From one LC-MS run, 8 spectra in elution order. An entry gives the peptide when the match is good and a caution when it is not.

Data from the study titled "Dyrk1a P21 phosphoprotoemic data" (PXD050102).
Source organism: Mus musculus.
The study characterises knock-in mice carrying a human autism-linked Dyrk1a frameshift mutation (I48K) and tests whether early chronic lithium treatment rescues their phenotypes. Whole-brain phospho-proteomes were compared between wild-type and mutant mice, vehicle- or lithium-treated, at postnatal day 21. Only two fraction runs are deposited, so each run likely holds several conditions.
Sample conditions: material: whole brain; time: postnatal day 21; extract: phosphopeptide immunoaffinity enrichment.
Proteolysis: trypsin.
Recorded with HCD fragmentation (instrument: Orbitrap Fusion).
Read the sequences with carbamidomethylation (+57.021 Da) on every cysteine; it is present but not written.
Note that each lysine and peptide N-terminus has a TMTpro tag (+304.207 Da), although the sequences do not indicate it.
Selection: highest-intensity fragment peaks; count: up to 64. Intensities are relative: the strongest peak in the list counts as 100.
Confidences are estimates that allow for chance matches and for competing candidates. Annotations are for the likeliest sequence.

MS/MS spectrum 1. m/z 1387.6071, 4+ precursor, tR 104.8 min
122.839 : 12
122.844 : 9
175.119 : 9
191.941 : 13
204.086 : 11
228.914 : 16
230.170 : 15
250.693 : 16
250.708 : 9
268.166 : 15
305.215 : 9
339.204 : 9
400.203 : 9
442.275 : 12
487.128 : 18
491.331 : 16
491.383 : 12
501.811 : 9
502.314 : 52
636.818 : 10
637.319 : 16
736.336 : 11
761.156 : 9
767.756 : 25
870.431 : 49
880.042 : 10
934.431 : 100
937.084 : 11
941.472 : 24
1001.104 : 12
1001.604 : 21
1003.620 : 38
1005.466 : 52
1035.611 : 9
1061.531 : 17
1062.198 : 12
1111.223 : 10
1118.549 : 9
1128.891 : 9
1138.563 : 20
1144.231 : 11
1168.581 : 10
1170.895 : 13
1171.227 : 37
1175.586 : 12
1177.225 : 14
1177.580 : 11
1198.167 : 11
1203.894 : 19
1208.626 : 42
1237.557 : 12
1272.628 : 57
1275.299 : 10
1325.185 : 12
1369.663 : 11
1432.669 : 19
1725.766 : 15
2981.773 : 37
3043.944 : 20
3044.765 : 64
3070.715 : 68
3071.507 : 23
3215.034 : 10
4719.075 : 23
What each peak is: 175.119 = y(1) +R | 736.336 = y(6) | 934.431 = y(8) +PT | 1005.466 = y(9) +A | 1118.549 = y(10) +L | 1175.586 = y(11) +G | 1272.628 = y(12) +P | 636.818 = y(12)(2+) | 1432.669 = y(13) +C | 442.275 = b(1) +H | 1003.620 = b(3) +KE | 502.314 = b(3)(2+) | 880.042 = b(7)(2+) | 1001.104 = b(9)(2+) +LE | 870.431 = y(8)-CH4SO | 941.472 = y(9)-CH4SO | 1208.626 = y(12)-CH4SO | 1035.611 = b(10)-H3PO4(2+) | 268.166 = int(PGL) | 339.204 = int(PGLA) | 305.215 = cleaved tag | 1001.604 = b(9)(2+)+i
Call: HKEPPKELES[+79.9663]AS[+79.9663]S[+79.9663]DEENEDGDFTVYECPGLAPTGEM[+15.9949]EVR, 0.20; else HKEPPKELES[+79.9663]ASS[+79.9663]DEENEDGDFT[+79.9663]VYECPGLAPTGEM[+15.9949]EVR, 0.15; else HKEPPKELES[+79.9663]AS[+79.9663]SDEENEDGDFT[+79.9663]VYECPGLAPTGEM[+15.9949]EVR, 0.15; else HKEPPKELES[+79.9663]ASS[+79.9663]DEENEDGDFTVY[+79.9663]ECPGLAPTGEM[+15.9949]EVR, 0.10
These differ only in where the modification sits.
Neutral mass: 5546.399 Da

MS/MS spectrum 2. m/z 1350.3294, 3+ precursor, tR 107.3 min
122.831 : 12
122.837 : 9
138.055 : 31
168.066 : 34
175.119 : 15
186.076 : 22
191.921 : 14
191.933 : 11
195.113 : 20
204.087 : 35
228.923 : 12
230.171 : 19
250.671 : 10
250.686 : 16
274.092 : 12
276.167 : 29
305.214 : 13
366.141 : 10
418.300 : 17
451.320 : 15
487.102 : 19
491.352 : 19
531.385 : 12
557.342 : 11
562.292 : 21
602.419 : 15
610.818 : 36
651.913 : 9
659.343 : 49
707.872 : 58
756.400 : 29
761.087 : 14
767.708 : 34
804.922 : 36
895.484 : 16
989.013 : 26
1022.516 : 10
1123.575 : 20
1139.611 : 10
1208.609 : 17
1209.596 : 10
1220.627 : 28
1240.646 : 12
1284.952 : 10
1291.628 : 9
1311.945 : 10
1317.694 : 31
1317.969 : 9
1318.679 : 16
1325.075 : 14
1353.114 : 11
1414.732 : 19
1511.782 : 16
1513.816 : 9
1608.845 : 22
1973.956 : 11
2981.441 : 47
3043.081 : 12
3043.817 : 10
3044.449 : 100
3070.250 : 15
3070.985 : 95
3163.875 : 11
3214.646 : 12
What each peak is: 175.119 = y(1) +R | 557.342 = y(5) | 1123.575 = y(10) | 562.292 = y(10)(2+) | 1220.627 = y(11) +P | 610.818 = y(11)(2+) | 1317.694 = y(12) +P | 659.343 = y(12)(2+) | 1414.732 = y(13) +P | 707.872 = y(13)(2+) | 1511.782 = y(14) +P | 756.400 = y(14)(2+) | 1608.845 = y(15) +P | 804.922 = y(15)(2+) | 989.013 = y(19)(2+) | 1139.611 = b(8) | 1240.646 = b(9) +T | 1973.956 = b(16)-H3PO4 | 491.352 = a(2) | 305.214 = cleaved tag
Call: TLGSQSFNTS[+79.9663]DSTM[+15.9949]LTPPSSPPPPPPPNEEPATLR via the M+1 peak, 0.30; else TLGSQSFNTSDSTM[+15.9949]LT[+79.9663]PPSSPPPPPPPNEEPATLR via the M+1 peak, 0.25; else TLGSQSFNTSDS[+79.9663]TM[+15.9949]LTPPSSPPPPPPPNEEPATLR via the M+1 peak, 0.20; else TLGSQSFNTSDST[+79.9663]M[+15.9949]LTPPSSPPPPPPPNEEPATLR via the M+1 peak, 0.05
These differ only in where the modification sits.
Neutral mass: 4047.966 Da (M+1 peak)

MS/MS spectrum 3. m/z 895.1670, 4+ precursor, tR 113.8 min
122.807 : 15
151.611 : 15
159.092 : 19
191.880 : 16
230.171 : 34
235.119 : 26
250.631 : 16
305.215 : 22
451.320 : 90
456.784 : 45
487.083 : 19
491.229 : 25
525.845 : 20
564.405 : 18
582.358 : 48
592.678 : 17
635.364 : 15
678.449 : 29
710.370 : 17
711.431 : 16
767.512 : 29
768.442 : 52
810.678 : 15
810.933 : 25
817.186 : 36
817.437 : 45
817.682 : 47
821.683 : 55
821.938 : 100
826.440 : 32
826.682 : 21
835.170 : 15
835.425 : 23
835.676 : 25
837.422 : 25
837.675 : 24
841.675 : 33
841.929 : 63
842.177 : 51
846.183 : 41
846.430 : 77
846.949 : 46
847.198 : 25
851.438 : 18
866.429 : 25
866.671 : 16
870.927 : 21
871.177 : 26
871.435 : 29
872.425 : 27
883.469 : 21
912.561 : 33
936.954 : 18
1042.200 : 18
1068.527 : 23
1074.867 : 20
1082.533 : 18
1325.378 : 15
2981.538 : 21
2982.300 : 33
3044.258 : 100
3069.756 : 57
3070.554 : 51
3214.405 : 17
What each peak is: 451.320 = y(1) +K | 582.358 = y(2) +M | 768.442 = y(3) +W | 883.469 = y(4) +D | 525.845 = b(4)(2+) | 711.431 = b(7)(2+) +LEE | 159.092 = imm(W) | 305.215 = cleaved tag
Call: KIAELEEERS[+79.9663]QGS[+79.9663]TSNS[+79.9663]DWMK, 0.10; else KIAELEEERSQGS[+79.9663]TS[+79.9663]NS[+79.9663]DWMK, 0.10; else KIAELEEERS[+79.9663]QGS[+79.9663]TS[+79.9663]NSDWMK, 0.10; else KIAELEEERS[+79.9663]QGSTS[+79.9663]NS[+79.9663]DWMK, 0.10
These differ only in where the modification sits.
Neutral mass: 3576.639 Da

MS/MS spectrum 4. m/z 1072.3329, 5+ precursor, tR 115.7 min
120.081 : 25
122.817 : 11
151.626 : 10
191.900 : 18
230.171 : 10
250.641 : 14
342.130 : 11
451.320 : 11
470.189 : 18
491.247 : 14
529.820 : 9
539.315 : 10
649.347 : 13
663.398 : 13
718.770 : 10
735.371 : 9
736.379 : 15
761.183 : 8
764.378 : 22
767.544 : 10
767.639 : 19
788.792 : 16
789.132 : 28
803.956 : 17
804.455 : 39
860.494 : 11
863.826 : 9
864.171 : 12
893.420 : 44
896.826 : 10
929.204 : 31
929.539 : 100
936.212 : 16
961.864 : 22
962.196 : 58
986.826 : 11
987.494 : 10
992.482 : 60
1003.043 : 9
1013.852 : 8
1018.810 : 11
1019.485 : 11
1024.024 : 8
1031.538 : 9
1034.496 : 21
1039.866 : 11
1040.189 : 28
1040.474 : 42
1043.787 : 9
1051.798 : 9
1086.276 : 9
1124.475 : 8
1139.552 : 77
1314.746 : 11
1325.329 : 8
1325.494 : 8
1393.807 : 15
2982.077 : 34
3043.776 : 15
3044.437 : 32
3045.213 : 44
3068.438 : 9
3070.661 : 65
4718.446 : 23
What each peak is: 451.320 = y(1) +K | 529.820 = y(6)(2+) | 803.956 = y(12)(2+) | 860.494 = y(13)(2+) +L | 788.792 = y(16)(3+) +PDK | 961.864 = y(21)(3+) | 649.347 = b(3) +ENT | 764.378 = b(4) +D | 893.420 = b(5) +E | 992.482 = b(6) +V | 1139.552 = b(7) +F | 736.379 = a(4) | 342.130 = int(PDE) | 470.189 = int(PDEQ) | 120.081 = imm(F) | 789.132 = y(16)(3+)+i | 962.196 = y(21)(3+)+i
Call: ENTDEVFPDEQLS[+79.9663]DGEN[+0.9840]GIPVGVS[+79.9663]PDKLPGSLGHPRPQEK, 0.45; else ENTDEVFPDEQLS[+79.9663]DGENGIPVGVS[+79.9663]PDKLPGSLGHPRPQEK via the M+1 peak, 0.40
Deamidation and a 13C precursor both add about 1 Da.
Neutral mass: 5356.628 Da

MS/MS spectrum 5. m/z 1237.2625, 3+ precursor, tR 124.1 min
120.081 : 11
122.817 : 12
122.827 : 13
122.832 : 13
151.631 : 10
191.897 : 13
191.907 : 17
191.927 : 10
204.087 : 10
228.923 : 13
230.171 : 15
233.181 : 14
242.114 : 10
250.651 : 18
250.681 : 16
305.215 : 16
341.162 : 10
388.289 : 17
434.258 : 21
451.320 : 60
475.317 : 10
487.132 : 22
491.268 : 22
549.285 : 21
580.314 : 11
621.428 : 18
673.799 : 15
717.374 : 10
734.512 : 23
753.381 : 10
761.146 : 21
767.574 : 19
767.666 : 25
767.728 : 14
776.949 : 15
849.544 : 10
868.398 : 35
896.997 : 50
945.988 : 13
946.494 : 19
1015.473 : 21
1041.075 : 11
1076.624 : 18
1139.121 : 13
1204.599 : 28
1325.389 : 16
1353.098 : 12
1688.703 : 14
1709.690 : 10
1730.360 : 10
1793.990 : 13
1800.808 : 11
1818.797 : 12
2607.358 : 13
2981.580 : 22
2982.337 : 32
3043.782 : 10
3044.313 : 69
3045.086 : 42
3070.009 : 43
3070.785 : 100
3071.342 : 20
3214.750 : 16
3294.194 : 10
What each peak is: 451.320 = y(1) +K | 621.428 = y(3) +GI | 734.512 = y(4) +L | 849.544 = y(5) +D | 945.988 = y(15)(2+) | 434.258 = b(1) +E | 549.285 = b(2) +D | 753.381 = b(4) +GF | 868.398 = b(5) +D | 1015.473 = b(6) +F | 1818.797 = b(14) | 1076.624 = y(8)-H3PO4 | 896.997 = y(15)-H3PO4(2+) | 1688.703 = b(13)-NH3 | 1800.808 = b(14)-H2O | 3071.342 = b(26)-NH3 | 242.114 = int(PGS) | 580.314 = int(PGSPIQ) | 120.081 = imm(F) | 305.215 = cleaved tag | 946.494 = y(15)(2+)+i
Call: EDGFDFSNEADSSIPGSPIQHGS[+79.9663]TDLGIK via the M+1 peak, 0.60; else EDGFDFSNEADSSIPGSPIQHGST[+79.9663]DLGIK via the M+1 peak, 0.25
These differ only in where the modification sits.
Neutral mass: 3708.766 Da (M+1 peak)

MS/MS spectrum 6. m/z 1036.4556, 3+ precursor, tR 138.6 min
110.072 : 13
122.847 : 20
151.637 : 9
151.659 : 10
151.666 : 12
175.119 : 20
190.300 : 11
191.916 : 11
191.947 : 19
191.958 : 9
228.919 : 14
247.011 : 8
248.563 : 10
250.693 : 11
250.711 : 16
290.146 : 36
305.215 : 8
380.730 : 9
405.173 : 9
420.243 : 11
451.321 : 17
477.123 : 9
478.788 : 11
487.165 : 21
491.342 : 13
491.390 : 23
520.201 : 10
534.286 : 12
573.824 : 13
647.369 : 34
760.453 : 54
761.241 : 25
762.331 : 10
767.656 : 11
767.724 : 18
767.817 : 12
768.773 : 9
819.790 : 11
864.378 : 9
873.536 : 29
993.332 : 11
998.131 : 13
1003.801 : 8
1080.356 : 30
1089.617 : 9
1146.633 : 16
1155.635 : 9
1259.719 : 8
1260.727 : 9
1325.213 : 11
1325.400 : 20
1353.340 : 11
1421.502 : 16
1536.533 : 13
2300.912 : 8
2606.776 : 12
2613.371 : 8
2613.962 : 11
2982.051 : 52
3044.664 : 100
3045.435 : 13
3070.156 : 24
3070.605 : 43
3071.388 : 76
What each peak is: 175.119 = y(1) +R | 290.146 = y(2) +D | 405.173 = y(3) +D | 520.201 = y(4) +D | 420.243 = b(1) +D | 534.286 = b(2) +N | 647.369 = b(3) +L | 760.453 = b(4) +L | 873.536 = b(5) +L | 1089.617 = b(7) +TD | 1146.633 = b(8) +G | 1259.719 = b(9) +L | 993.332 = y(8)-H3PO4 | 1080.356 = y(9)-H3PO4 | 1421.502 = y(12)-H3PO4 | 110.072 = imm(H) | 305.215 = cleaved tag | 1260.727 = b(9)+i
Call: DNLLLTDGLLTNGFHSCES[+79.9663]DDDDR via the M+1 peak, 0.85; else DNLLLTDGLLTNGFHS[+79.9663]CESDDDDR via the M+1 peak, 0.10
These differ only in where the modification sits.
Neutral mass: 3106.345 Da (M+1 peak)

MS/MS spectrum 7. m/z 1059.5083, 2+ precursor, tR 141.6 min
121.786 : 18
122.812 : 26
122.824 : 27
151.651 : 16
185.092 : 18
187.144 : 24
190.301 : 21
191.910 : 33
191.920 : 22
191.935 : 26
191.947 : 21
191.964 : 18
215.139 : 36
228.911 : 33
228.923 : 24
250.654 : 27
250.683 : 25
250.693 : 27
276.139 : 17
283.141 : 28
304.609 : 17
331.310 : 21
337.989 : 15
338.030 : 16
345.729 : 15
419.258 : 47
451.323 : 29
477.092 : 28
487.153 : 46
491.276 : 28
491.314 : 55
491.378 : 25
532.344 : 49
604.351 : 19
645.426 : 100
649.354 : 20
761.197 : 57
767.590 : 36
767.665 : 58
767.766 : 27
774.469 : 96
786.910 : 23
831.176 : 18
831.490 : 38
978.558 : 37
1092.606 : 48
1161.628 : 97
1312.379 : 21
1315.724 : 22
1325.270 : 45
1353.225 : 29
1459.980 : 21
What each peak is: 419.258 = b(1) +N | 532.344 = b(2) +L | 645.426 = b(3) +I | 774.469 = b(4) +E | 831.490 = b(5) +G | 978.558 = b(6) +F | 1092.606 = b(7) +N | 1161.628 = b(8)-H3PO4 | 283.141 = int(PGQ)
Call: NLIEGFNS[+79.9663]PGQETTLN, 0.85; else NLIEGFNSPGQET[+79.9663]TLN, 0.10
These differ only in where the modification sits.
Neutral mass: 2117.002 Da

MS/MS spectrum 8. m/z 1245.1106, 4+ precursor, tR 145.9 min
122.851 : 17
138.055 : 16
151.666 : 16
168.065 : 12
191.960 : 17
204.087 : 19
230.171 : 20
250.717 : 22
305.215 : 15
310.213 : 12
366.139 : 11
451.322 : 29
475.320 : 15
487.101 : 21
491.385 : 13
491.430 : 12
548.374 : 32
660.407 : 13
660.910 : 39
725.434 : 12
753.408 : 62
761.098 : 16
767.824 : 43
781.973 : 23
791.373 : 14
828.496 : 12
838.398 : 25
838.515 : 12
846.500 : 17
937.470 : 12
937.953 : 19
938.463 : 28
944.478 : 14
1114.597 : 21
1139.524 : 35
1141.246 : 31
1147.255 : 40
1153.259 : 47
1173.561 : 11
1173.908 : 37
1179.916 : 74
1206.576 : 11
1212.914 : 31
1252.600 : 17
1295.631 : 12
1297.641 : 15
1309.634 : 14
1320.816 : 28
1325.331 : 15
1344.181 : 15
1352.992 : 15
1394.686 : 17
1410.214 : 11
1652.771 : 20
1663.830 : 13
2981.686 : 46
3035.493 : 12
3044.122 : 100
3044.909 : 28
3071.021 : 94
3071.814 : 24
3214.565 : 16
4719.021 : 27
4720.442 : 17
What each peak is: 451.322 = y(1) +K | 548.374 = y(2) +P | 1320.816 = y(6) | 660.910 = y(6)(2+) | 725.434 = y(7)(2+) +E | 781.973 = y(8)(2+) +L | 838.515 = y(9)(2+) +I | 838.398 = b(5) | 937.470 = b(6) +V | 1139.524 = b(8) +SD | 1252.600 = b(9) +I | 1309.634 = b(10) +G | 1652.771 = b(14) | 305.215 = cleaved tag
Call: MDTGEVSDIGSQGAPIVLS[+79.9663]DS[+79.9663]EEEEM[+15.9949]IILEPEKNPK via the M+2 peak, 0.90
Neutral mass: 4976.413 Da (M+2 peak)